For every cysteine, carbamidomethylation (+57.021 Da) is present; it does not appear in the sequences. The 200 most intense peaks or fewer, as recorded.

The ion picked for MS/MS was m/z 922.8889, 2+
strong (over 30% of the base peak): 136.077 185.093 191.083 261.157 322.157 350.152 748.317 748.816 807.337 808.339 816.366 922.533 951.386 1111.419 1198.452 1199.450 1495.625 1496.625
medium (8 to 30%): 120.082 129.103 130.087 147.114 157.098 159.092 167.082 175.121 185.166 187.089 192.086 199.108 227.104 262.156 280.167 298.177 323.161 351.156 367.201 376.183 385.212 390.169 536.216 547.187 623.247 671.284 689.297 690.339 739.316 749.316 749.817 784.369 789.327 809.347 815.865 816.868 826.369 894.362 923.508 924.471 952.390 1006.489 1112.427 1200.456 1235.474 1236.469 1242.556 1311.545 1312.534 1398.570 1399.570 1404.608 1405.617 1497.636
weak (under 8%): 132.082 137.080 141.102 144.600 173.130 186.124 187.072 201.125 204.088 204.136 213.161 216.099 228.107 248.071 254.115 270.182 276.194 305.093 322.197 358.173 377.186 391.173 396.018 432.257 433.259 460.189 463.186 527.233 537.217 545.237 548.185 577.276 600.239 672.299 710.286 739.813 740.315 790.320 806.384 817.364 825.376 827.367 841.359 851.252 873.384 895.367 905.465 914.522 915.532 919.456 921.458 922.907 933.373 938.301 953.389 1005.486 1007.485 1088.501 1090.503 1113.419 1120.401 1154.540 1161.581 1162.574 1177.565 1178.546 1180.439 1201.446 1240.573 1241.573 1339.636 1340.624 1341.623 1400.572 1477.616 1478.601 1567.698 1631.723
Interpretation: YWPSLSCGSPSSCN[Deamidated]GGK, 99%
Mods: deamidation on N14
Molecular formula: C77H113N21O28S2
Calculated monoisotopic mass: 1843.7505 Da
Bonds covered: 16 of 16
Stretches of unproven order: none
Interpreted peaks:
ion	m/z
y1	147.114
y2	204.136
y3	261.157
y4	376.183
y5	536.216
y6	623.247
y7	710.286
y8	807.337
y9	894.362
y10	951.386
y11	1111.419
y12	1198.452
y13	1311.545
y14	1398.570
y15	1495.625
y15²⁺	748.317
y16²⁺	841.359
b2	350.152
y1-H2O	129.103
y1-NH3	130.087
y2-H2O	186.124
y4-H2O	358.173
y8-H2O	789.327
y8-NH3	790.320
y10-H2O	933.373
y12-H2O	1180.439
y15-H2O	1477.616
y15-NH3	1478.601
y15-H2O²⁺	739.316
a2	322.157
internal-PS-CO	157.098
internal-PS-H2O	167.082
internal-SL-CO	173.130
internal-PS	185.093
internal-SL	201.125
internal-SC	248.071
internal-PSL-H2O	280.167
internal-PSL	298.177
internal-SCG	305.093
internal-PSLS	385.212
internal-PSSCN[Deamidated]	547.187
immonium Y	136.077
immonium W	159.092
immonium Y iso1	137.080
a2 iso1	323.161
b2 iso1	351.156
y4 iso1	377.186
y5 iso1	537.217
internal-PSSCN[Deamidated] iso1	548.185
y15-H2O²⁺ iso1	739.813
y15-H2O²⁺ iso2	740.315
y15²⁺ iso1	748.816
y15²⁺ iso2	749.316
y15²⁺ iso3	749.817
y8 iso1	808.339
y8 iso2	809.347
y9 iso1	895.367
y10 iso1	952.390
y10 iso2	953.389
y11 iso1	1112.427
y12 iso1	1199.450
y12 iso2	1200.456
y14 iso1	1399.570
y14 iso2	1400.572
y15 iso1	1496.625
y15 iso2	1497.636

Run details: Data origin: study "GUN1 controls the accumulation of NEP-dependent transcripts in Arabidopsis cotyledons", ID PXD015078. Taxon: Arabidopsis thaliana. Recorded for this sample: strain: Col-0; genotype: wild type; material: seedlings (cotyledons); treatment: lincomycin; time: 6 days after sowing; extract: soluble protein fraction. Enzyme used for proteolysis: trypsin. The spectra were recorded on Q Exactive.